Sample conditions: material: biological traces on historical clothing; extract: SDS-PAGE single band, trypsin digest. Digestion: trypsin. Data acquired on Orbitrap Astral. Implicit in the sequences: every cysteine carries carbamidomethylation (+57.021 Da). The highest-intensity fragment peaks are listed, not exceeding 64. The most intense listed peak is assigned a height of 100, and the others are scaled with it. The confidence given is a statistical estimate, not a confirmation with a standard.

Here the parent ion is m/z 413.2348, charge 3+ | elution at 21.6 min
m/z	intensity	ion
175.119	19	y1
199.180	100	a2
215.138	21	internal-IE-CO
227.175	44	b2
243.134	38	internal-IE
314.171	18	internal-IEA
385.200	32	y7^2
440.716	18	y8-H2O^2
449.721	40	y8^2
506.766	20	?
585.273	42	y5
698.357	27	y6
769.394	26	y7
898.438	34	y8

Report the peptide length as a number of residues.
It contains 11 residues.

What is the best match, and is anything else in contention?
1. ILIEAIGHTDR [99%]

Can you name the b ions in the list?
b2.

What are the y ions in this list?
y1, y5, y6, y7 and y8.